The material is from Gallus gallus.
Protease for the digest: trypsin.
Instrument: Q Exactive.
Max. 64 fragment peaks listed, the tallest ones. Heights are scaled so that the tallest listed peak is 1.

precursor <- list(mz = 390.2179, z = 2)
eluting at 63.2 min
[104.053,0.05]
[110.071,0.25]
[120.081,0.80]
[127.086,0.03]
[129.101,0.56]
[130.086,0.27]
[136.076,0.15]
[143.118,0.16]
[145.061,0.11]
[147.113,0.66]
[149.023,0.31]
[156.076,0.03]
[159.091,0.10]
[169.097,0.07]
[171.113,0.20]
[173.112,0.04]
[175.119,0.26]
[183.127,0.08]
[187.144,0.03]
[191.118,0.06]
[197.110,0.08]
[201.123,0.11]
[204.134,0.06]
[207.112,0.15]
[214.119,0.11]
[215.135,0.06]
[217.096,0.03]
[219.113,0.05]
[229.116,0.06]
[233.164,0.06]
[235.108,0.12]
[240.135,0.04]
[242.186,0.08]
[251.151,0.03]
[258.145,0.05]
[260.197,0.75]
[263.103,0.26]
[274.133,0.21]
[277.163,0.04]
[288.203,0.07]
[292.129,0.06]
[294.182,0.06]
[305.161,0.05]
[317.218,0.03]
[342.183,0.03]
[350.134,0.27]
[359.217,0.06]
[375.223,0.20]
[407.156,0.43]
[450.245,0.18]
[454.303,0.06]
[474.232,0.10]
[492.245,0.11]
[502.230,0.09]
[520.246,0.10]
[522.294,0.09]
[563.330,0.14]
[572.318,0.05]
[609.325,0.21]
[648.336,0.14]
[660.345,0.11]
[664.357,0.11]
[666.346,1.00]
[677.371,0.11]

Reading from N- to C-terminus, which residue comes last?
Lysine, K.

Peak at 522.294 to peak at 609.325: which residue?
The gap amounts to 87.031; the matching residue is serine (S) at residue mass 87.032.

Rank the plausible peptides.
IGSFDLK
Match probability: 99%

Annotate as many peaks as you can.
147.113	y1
260.197	y2
375.223	y3
522.294	y4
609.325	y5
666.346	y6
171.113	b2
258.145	b3
129.101	y1-H2O
130.086	y1-NH3
242.186	y2-H2O
648.336	y6-H2O
240.135	b3-H2O
502.230	b5-H2O
143.118	a2
145.061	int. GS
207.112	int. SF-CO
217.096	int. SF-H2O
235.108	int. SF
263.103	int. FD
292.129	int. GSF
350.134	int. SFD
407.156	int. GSFD
120.081	imm F